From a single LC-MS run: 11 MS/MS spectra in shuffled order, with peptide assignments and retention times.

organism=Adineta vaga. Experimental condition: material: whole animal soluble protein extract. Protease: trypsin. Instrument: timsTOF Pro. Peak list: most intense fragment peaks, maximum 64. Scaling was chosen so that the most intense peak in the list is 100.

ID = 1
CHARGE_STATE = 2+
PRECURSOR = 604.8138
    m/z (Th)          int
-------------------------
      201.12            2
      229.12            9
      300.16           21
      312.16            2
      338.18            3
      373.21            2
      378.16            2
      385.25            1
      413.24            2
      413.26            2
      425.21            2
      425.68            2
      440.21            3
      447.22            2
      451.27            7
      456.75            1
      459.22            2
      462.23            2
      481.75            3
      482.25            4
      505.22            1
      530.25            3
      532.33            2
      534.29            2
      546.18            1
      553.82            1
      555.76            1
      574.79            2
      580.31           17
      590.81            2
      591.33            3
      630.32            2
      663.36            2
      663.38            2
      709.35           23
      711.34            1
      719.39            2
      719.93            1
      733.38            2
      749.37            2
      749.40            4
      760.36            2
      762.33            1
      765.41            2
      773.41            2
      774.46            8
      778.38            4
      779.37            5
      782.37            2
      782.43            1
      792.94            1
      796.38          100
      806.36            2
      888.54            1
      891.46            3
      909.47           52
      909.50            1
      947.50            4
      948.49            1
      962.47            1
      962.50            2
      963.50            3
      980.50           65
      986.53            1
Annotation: {"338.18": "y2", "451.27": "y3", "580.31": "y4", "709.35": "y5", "796.38": "y6", "909.47": "y7", "980.50": "y8", "229.12": "b2", "300.16": "b3", "413.24": "b4", "778.38": "y6-18", "891.46": "y7-18", "962.50": "y8-18", "481.75": "y8-18^2", "201.12": "a2", "385.25": "a4"}
ID: DIALSEELYR - confident, 99%
RT: 57.0 min

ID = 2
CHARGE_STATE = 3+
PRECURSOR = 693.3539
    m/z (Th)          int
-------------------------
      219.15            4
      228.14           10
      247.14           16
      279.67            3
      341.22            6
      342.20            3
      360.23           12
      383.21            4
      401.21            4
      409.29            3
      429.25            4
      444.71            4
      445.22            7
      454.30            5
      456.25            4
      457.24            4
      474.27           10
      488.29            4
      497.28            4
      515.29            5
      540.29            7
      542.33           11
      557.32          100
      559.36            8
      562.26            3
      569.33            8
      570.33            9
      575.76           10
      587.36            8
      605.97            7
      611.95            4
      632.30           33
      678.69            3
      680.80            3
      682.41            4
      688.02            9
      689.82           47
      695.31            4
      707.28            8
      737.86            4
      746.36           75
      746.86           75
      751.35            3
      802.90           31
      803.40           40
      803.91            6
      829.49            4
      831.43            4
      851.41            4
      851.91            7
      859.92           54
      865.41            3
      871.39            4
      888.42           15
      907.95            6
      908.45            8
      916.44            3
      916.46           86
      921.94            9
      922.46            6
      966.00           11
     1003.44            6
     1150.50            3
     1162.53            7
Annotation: {"557.32": "y4", "888.42": "y7", "444.71": "y7^2", "1003.44": "y8", "575.76": "y9^2", "632.30": "y10^2", "689.82": "y11^2", "746.36": "y12^2", "802.90": "y13^2", "859.92": "y14^2", "916.46": "y15^2", "966.00": "y16^2", "247.14": "b2", "360.23": "b3", "474.27": "b4", "587.36": "b5", "540.29": "y4-17", "871.39": "y7-17", "851.41": "y14-17^2", "907.95": "y15-17^2", "570.33": "b5-17", "219.15": "a2", "559.36": "a5", "228.14": "internal LN", "341.22": "internal LNL", "342.20": "internal LLD", "383.21": "internal PRE", "454.30": "internal LNLL", "456.25": "internal NLLD", "746.86": "y12^2 isotope", "803.40": "y13^2 isotope", "851.91": "y14-17^2 isotope", "908.45": "y15-17^2 isotope"}
ID: FVLNLLDLFDSEDPRER - confident, 99%
RT: 95.8 min

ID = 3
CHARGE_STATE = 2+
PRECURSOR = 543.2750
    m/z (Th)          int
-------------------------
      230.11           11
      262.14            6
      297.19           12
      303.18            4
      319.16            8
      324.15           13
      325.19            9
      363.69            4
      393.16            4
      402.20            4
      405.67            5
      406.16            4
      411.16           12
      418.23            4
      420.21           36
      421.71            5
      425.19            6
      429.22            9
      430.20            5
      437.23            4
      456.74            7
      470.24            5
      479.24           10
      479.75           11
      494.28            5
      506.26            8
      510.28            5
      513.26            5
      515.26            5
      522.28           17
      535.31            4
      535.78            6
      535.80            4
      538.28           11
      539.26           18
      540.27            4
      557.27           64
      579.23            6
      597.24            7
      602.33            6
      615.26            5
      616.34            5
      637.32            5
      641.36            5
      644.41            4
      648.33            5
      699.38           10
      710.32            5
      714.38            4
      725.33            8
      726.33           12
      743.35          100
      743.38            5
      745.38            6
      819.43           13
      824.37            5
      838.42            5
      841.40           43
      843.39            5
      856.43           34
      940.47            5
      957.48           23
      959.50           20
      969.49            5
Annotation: {"262.14": "y2", "319.16": "y3", "420.21": "y4", "557.27": "y5", "743.35": "y6", "856.43": "y7", "957.48": "y8", "479.24": "y8^2", "230.11": "b3", "402.20": "y4-18", "539.26": "y5-18", "725.33": "y6-18", "838.42": "y7-18", "470.24": "y8-18^2", "325.19": "b4-18", "648.33": "b6-18", "324.15": "internal WH", "411.16": "internal HTGD", "425.19": "internal WHT", "437.23": "internal LWH", "479.75": "y8^2 isotope"}
ID: GATLWHTGDK - confident, 99%
RT: 14.6 min

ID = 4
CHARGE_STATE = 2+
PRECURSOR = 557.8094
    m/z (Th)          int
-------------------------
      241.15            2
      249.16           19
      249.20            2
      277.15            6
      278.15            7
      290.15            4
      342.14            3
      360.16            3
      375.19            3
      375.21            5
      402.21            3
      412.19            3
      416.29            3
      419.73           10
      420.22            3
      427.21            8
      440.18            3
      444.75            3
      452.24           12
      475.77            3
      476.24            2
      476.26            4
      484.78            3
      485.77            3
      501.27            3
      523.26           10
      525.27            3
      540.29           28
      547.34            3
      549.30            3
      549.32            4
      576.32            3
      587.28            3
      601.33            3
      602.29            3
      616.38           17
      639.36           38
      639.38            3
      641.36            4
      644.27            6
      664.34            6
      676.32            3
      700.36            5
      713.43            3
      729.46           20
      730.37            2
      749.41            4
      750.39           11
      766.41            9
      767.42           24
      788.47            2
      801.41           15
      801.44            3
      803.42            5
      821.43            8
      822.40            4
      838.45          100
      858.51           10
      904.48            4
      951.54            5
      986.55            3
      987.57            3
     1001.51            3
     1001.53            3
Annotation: {"290.15": "y2", "427.21": "y3", "540.29": "y4", "639.36": "y5", "767.42": "y6", "838.45": "y7", "419.73": "y7^2", "951.54": "y8", "277.15": "b2", "476.24": "b4", "523.26": "y4-17", "749.41": "y6-18", "750.39": "y6-17", "375.21": "y6-18^2", "821.43": "y7-17", "249.16": "a2", "549.30": "prec-17^2"}
ID: YIAQVLHDR - probable, 90%
RT: 22.6 min

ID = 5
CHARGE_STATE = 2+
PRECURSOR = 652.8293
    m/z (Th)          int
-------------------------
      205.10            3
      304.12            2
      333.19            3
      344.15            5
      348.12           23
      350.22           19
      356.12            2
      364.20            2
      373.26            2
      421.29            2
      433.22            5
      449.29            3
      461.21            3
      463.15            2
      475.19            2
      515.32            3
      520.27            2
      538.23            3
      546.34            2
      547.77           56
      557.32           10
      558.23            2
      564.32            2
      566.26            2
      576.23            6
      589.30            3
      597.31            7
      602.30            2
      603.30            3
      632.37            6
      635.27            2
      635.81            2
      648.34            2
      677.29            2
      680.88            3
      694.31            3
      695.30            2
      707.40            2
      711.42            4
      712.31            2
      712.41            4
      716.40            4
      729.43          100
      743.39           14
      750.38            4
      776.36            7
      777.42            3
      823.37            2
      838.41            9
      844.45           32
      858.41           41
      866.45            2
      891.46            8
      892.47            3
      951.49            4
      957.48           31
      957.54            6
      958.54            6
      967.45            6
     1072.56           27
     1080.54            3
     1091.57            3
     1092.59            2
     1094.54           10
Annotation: {"373.26": "y3", "632.37": "y6", "729.43": "y7", "844.45": "y8", "957.54": "y9", "1072.56": "y10", "602.30": "y11^2", "348.12": "b3", "461.21": "b4", "576.23": "b5", "711.42": "y7-18", "712.41": "y7-17", "558.23": "b5-18", "205.10": "a2", "433.22": "a4", "344.15": "internal DLD", "958.54": "y9 isotope"}
ID: TMDLDPSTAVVR - confident, 99%
RT: 48.2 min

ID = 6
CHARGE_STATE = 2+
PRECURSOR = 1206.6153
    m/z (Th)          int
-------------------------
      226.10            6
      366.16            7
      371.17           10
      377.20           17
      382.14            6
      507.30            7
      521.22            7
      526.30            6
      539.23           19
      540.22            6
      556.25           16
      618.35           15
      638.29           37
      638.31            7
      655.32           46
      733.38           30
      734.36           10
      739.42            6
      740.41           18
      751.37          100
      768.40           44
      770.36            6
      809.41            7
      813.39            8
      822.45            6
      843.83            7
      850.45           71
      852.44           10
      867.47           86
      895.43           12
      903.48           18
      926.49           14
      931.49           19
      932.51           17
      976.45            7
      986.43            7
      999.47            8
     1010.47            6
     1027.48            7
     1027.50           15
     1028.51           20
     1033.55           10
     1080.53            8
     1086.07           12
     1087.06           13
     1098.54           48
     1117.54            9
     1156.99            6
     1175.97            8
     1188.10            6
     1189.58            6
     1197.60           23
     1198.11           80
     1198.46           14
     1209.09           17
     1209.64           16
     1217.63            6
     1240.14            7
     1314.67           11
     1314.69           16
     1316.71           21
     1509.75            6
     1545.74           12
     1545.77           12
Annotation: {"377.20": "y3", "618.35": "y5", "733.38": "y6", "903.48": "y8", "1217.63": "y11", "1314.69": "y12", "1545.77": "y14", "371.17": "b3", "556.25": "b5", "655.32": "b6", "768.40": "b7", "867.47": "b8", "1027.50": "b9", "1098.54": "b10", "1509.75": "b14", "539.23": "b5-17", "638.29": "b6-17", "751.37": "b7-17", "850.45": "b8-17", "1010.47": "b9-17", "1080.53": "b10-18", "1197.60": "prec-18^2", "1198.11": "prec-17^2"}
ID: QNQGQVLVC(cam)APSNIAVDQLTEK - confident, 99%
RT: 66.2 min

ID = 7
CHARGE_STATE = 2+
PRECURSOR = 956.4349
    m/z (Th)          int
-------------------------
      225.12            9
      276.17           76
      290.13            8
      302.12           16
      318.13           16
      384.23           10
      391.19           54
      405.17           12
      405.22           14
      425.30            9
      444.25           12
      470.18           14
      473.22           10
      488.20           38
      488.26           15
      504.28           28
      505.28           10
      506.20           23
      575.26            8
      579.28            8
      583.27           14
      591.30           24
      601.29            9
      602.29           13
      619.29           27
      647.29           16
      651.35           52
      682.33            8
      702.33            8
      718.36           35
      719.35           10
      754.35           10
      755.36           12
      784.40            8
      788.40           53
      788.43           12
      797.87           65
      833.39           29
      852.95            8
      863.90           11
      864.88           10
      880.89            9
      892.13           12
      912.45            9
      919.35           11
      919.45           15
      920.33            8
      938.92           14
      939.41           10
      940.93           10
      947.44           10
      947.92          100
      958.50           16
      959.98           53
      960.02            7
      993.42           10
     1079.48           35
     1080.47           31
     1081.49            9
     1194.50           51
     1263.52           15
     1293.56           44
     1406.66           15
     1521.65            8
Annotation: {"276.17": "y2", "391.19": "y3", "504.28": "y4", "651.35": "y5", "788.40": "y6", "919.45": "y7", "1079.48": "y8", "1194.50": "y9", "1293.56": "y10", "647.29": "y10^2", "1406.66": "y11", "754.35": "y12^2", "797.87": "y13^2", "318.13": "b2", "405.17": "b3", "506.20": "b4", "619.29": "b5", "718.36": "b6", "833.39": "b7", "993.42": "b8", "1521.65": "b12", "488.20": "b4-18", "601.29": "b5-18", "290.13": "a2", "591.30": "a5", "947.44": "prec-18^2", "947.92": "prec-17^2"}
ID: WMSTIVDC(cam)MHFIDTR - confident, 98%
RT: 76.1 min

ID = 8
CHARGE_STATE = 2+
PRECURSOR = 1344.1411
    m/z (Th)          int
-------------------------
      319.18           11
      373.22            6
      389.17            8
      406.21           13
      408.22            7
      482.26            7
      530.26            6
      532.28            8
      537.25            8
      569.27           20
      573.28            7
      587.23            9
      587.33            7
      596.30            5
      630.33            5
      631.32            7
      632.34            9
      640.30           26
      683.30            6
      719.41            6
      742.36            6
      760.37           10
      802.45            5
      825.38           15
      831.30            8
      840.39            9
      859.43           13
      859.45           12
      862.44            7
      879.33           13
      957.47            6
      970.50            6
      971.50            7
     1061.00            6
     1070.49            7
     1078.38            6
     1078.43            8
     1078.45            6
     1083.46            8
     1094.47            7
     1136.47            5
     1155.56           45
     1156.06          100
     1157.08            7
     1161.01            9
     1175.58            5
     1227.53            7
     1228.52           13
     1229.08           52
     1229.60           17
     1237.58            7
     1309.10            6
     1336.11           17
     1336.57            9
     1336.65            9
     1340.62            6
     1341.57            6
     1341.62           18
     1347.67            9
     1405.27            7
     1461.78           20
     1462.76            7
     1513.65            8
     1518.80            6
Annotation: {"319.18": "y3", "406.21": "y4", "569.27": "y5", "640.30": "y6", "825.38": "y8", "1083.46": "y10", "1227.53": "y12", "1340.62": "y13", "1155.56": "y22^2", "1229.08": "y23^2", "631.32": "b6", "760.37": "b7", "859.43": "b8", "1347.67": "b12", "389.17": "y4-17", "742.36": "b7-18", "1070.49": "b10-17", "482.26": "internal PGVEV", "1156.06": "y22^2 isotope"}
ID: MVFPGVEVNNFIIGSEEGQAYSGSR - confident, 99%
RT: 87.3 min

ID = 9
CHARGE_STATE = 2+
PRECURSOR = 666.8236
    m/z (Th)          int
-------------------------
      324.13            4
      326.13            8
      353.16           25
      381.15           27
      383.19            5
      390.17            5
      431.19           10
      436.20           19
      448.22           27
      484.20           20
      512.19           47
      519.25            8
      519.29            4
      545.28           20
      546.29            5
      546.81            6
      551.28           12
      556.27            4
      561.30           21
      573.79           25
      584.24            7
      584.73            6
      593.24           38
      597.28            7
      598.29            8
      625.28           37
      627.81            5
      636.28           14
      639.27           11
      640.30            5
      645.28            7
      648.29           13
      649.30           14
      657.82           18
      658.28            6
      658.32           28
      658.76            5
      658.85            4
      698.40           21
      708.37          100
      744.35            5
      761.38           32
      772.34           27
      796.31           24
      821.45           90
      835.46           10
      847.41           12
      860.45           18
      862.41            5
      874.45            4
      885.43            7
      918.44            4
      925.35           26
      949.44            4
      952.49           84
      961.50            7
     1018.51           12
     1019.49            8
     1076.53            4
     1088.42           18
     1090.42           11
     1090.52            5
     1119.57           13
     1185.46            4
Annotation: {"448.22": "y4", "561.30": "y5", "708.37": "y6", "821.45": "y7", "952.49": "y8", "545.28": "y9^2", "573.79": "y10^2", "381.15": "b4", "512.19": "b5", "625.28": "b6", "772.34": "b7", "885.43": "b8", "431.19": "y4-17", "353.16": "a4", "484.20": "a5", "597.28": "a6", "744.35": "a7", "657.82": "prec-18^2", "324.13": "internal EGH", "326.13": "internal GHM", "658.32": "prec-18^2 isotope"}
ID: GEGHMIFIGTDR - confident, 99%
Further peaks fit a co-eluting peptide: FPYEC(cam)MNTDR [z=2] - y5 636.28, y6 796.31, y7 925.35, y8 1088.42, y9 1185.46
RT: 36.5 min

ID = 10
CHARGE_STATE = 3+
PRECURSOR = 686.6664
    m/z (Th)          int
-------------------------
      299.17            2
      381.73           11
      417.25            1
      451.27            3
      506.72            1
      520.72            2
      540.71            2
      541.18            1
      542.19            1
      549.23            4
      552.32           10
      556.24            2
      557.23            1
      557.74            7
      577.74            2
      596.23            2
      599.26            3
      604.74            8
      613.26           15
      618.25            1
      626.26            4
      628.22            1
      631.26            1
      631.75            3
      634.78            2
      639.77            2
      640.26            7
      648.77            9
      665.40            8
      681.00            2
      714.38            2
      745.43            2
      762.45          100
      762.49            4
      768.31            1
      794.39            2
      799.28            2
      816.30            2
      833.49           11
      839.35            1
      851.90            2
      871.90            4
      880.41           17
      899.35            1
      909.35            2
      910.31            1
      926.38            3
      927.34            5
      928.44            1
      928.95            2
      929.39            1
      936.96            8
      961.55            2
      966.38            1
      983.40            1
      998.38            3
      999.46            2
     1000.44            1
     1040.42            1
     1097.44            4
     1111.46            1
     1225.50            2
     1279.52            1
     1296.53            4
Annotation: {"451.27": "y3", "552.32": "y4", "665.40": "y5", "762.45": "y6", "381.73": "y6^2", "833.49": "y7", "417.25": "y7^2", "961.55": "y8", "714.38": "y13^2", "794.39": "y14^2", "851.90": "y15^2", "880.41": "y16^2", "936.96": "y17^2", "299.17": "b3", "631.26": "b6", "768.31": "b7", "839.35": "b8", "926.38": "b9", "983.40": "b10", "1097.44": "b11", "549.23": "b11^2", "1225.50": "b12", "613.26": "b12^2", "1296.53": "b13", "648.77": "b13^2", "745.43": "y6-17", "871.90": "y16-17^2", "928.44": "y17-17^2", "909.35": "b9-17", "966.38": "b10-17", "540.71": "b11-17^2", "604.74": "b12-17^2", "1279.52": "b13-17", "639.77": "b13-18^2", "640.26": "b13-17^2", "928.95": "y17-17^2 isotope"}
ID: ANIGDC(cam)HASGNQAPITYIR - confident, 99%
RT: 38.4 min

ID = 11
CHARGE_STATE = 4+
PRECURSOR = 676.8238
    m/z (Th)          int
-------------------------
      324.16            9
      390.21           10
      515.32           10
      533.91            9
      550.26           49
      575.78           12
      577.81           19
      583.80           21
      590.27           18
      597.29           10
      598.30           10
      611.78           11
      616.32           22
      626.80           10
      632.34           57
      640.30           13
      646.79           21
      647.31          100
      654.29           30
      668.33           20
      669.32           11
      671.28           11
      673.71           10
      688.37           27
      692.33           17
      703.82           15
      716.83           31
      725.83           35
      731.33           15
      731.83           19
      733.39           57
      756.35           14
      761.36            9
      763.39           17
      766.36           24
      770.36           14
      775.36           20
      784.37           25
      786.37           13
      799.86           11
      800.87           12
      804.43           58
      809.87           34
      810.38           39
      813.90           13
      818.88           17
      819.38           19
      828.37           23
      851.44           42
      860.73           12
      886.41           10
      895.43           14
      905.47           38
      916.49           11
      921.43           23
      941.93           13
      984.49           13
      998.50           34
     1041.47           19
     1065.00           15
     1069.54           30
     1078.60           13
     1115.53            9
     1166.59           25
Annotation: {"632.34": "y5", "733.39": "y6", "804.43": "y7", "905.47": "y8", "671.28": "b6", "784.37": "b7", "921.43": "b8", "646.79": "b11^2", "725.83": "b13^2", "775.36": "b14^2", "818.88": "b15^2", "810.38": "b22^3", "766.36": "b7-18", "716.83": "b13-18^2", "809.87": "b15-18^2", "941.93": "b17-18^2", "819.38": "b15^2 isotope"}
ID: AEAHFDIHHYAGTVSYTATGWLEK - confident, 99%
Further peaks fit a co-eluting peptide: WPAFYNALSQR [z=2] - y3 390.21, y6 688.37, y7 851.44, y8 998.50, y9 1069.54, y10 1166.59
RT: 65.8 min